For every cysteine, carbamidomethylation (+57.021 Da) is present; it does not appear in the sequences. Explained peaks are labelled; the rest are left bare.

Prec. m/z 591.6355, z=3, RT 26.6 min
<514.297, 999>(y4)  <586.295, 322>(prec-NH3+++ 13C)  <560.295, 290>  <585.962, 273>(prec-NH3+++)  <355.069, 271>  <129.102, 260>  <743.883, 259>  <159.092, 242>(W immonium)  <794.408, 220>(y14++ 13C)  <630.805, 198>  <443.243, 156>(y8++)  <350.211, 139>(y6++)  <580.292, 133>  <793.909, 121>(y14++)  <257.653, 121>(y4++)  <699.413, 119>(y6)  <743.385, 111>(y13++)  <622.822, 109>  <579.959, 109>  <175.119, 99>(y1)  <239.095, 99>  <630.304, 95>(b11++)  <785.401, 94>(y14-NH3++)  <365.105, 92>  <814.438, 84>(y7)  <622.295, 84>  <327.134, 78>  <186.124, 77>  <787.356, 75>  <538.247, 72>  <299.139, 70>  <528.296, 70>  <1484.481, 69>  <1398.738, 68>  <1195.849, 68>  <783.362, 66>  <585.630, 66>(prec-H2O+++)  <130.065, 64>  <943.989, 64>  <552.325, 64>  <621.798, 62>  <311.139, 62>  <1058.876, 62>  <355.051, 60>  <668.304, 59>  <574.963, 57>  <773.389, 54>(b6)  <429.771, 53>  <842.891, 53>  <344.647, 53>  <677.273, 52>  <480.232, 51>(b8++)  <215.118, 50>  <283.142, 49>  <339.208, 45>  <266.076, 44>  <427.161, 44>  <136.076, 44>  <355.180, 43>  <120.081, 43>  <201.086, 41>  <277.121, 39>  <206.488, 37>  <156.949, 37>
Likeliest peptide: WTNKDKDADGKPLER
How sure: very strong, 99%
PTMs: none; Mass error: -0.4 ppm; Explained intensity: 46%; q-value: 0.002; Protein: Elongation factor 2 (EFT2, Q5A0M4); Order not fixed by the main ion series: N3-K6, G10-K11, P12-E14

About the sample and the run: The sample comes from Candida albicans. Sample conditions: strain: SC5314; material: biofilm-derived extracellular vesicles; medium: RPMI 1640 with HEPES; time: 48 h biofilm growth. Cleaved with trypsin. These spectra were measured on Q Exactive HF.